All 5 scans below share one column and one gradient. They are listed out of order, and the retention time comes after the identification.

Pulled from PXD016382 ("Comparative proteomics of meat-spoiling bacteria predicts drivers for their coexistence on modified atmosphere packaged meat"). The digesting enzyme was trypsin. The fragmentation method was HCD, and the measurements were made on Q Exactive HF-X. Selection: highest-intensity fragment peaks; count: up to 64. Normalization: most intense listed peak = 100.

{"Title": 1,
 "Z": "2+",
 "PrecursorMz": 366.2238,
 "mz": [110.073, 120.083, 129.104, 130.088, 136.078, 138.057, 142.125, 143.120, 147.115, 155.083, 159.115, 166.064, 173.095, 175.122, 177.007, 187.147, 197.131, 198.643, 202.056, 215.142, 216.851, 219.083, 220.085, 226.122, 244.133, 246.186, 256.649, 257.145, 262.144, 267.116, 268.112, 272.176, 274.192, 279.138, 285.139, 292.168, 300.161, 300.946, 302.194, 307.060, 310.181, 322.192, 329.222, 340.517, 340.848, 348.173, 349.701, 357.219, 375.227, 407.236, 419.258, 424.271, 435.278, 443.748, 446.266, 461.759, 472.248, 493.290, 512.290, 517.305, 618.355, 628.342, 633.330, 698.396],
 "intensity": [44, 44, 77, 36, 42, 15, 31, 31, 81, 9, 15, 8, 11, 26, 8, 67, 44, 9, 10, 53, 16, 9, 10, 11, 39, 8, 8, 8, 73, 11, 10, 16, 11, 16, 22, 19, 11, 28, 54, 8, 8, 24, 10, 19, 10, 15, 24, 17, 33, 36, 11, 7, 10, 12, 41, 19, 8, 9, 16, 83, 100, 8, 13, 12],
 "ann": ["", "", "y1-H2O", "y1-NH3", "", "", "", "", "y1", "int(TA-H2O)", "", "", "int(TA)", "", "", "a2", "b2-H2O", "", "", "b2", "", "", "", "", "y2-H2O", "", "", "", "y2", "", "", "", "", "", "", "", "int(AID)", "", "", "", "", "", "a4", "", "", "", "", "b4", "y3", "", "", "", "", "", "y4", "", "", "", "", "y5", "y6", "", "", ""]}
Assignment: ITAAIDK - 0.99
RT (min): 29.3

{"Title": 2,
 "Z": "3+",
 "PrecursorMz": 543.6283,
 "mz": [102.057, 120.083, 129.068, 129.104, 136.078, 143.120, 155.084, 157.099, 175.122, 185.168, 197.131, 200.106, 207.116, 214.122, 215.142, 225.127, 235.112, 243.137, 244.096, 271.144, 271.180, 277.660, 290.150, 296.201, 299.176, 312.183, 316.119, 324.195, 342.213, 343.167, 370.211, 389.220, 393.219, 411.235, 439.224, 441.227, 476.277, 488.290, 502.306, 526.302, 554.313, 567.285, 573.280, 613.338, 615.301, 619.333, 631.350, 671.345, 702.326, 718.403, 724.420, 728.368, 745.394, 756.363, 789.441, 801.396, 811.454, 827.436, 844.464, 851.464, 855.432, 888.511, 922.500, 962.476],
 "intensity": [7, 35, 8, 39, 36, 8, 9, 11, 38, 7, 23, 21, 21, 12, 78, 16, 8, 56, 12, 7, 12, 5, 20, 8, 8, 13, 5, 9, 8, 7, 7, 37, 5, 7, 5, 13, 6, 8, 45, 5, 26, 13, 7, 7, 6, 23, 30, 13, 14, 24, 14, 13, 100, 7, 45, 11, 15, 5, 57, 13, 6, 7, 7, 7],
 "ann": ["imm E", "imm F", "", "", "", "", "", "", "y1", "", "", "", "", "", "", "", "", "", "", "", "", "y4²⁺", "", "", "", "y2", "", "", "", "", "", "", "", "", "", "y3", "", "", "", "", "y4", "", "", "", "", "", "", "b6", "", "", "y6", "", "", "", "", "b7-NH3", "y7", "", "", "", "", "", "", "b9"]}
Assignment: KQLDDAFSGIIEHR - 0.99
Another precursor seems to contribute: AGAVAVMALER (2+, m/z 544.31): 129.068 = b2; 200.106 = b3; 299.176 = b4; 370.211 = b5; 488.290 = y4; 619.333 = y5; 718.403 = y6; 789.441 = y7; 888.511 = y8
RT (min): 45.6

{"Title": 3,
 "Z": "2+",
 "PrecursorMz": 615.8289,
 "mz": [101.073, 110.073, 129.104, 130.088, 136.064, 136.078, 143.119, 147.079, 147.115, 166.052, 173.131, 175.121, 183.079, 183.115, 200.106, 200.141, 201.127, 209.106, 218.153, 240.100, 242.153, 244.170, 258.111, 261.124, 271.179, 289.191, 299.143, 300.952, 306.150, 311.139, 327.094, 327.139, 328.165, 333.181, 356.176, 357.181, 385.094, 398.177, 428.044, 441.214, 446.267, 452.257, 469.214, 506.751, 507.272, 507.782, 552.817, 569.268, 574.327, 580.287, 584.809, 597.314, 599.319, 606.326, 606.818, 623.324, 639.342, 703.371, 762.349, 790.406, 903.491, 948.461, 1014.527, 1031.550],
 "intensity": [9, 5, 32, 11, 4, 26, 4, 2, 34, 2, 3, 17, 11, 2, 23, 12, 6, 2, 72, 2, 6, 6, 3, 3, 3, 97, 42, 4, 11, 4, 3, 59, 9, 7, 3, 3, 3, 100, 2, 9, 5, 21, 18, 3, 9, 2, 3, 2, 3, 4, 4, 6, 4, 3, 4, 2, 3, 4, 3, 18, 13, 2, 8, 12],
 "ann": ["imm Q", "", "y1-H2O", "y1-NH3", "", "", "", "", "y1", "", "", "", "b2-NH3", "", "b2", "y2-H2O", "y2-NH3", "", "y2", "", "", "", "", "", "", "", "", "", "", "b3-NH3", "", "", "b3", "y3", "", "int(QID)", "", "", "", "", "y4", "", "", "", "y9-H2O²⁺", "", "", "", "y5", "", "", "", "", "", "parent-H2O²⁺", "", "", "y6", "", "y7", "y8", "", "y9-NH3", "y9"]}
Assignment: AQQLSEQIDAK - 0.99
RT (min): 32.9

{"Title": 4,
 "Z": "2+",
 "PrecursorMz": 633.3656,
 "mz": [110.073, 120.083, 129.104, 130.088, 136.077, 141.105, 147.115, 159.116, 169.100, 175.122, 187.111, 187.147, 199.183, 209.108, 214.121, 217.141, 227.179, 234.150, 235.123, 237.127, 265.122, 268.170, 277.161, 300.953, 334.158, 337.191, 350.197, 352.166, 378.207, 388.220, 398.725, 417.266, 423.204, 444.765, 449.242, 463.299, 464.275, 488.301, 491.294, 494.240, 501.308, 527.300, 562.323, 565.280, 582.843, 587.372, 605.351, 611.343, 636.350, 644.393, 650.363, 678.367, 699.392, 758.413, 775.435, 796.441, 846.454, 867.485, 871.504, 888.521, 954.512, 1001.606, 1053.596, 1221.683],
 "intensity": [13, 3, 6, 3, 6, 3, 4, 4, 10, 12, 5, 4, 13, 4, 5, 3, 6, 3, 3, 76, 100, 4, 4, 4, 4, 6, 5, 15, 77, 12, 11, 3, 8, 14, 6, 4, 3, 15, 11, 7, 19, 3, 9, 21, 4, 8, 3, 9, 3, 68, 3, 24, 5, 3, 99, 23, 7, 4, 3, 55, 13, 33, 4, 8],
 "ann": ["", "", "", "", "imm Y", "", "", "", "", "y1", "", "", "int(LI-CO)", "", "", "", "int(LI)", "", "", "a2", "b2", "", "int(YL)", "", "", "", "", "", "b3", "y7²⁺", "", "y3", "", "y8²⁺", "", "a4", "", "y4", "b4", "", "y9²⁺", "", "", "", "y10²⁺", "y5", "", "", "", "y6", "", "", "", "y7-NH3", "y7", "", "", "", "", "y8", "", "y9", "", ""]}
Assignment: TYLIMGVANKR - 0.99
RT (min): 42.3

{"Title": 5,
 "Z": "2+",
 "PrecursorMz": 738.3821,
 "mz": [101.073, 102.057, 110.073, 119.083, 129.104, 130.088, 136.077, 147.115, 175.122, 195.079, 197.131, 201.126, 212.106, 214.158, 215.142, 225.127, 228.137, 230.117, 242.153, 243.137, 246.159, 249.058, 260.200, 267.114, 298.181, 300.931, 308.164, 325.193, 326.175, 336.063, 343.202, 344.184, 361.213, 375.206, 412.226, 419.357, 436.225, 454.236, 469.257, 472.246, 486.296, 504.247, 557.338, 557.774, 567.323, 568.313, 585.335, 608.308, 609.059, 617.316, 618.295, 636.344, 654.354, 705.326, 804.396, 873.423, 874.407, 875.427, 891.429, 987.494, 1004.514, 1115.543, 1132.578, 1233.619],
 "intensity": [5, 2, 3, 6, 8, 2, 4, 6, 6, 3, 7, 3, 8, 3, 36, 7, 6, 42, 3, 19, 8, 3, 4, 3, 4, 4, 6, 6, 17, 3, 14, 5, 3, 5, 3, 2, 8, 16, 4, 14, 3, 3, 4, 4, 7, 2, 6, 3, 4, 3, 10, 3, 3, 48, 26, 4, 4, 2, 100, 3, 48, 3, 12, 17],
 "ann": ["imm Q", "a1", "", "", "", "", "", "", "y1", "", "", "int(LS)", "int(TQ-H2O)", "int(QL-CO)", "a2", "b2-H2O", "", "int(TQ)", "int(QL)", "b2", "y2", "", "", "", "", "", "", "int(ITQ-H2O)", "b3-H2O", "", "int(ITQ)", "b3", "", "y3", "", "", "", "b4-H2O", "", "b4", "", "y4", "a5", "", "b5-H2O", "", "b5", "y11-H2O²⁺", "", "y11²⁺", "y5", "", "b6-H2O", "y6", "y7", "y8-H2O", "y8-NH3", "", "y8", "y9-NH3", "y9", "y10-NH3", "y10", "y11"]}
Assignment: EITQLSVSNEEAR - 0.99
RT (min): 38.8